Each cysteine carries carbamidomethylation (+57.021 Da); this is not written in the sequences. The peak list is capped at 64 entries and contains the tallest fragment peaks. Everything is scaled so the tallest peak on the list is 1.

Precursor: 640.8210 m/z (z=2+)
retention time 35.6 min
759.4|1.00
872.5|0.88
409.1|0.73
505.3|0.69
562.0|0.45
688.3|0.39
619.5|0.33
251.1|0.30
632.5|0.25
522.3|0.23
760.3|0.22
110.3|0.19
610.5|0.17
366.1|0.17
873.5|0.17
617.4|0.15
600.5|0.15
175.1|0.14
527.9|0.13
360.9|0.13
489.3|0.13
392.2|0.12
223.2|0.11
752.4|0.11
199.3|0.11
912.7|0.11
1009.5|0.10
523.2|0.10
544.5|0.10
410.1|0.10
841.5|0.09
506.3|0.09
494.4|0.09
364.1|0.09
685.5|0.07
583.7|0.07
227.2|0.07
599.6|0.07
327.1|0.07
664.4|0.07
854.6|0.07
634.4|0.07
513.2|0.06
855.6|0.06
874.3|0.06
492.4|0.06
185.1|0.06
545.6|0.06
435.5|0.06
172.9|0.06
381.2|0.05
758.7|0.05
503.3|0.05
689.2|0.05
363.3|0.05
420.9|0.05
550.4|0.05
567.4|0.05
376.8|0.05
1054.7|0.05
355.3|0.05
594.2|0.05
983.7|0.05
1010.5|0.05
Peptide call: [Carbamyl]-DLHLAAQQGER
Probability correct: 85%
Could also be: something else [15%]
Molecular formula: C52H85N19O19
Intensity explained: 59%
Bonds covered: 8 of 10
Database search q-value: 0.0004
Observed mass: 1279.627 Da
Residues the ladder does not order: Q8-E10
Assignments: 110.3 -> immonium H; 175.1 -> y1; 381.2 -> a3; 409.1 -> b3; 410.1 -> b3 13C; 489.3 -> y4; 505.3 -> y9++; 522.3 -> b4; 523.2 -> b4 13C; 562.0 -> y10++; 617.4 -> y5; 664.4 -> b6; 688.3 -> y6; 689.2 -> y6 13C; 759.4 -> y7; 760.3 -> y7 13C; 854.6 -> y8-H2O; 872.5 -> y8; 873.5 -> y8 13C; 1009.5 -> y9; 1010.5 -> y9 13C

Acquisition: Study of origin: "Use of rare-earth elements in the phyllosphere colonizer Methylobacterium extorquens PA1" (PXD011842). Organism(s): Methylorubrum extorquens PA1. Conditions of this sample: strain: PA1; material: bacterial cells. Protein digestion was performed with trypsin. MS/MS on Orbitrap Fusion, fragmentation by HCD. Fragments were measured at unit resolution, so match them within 0.5 m/z.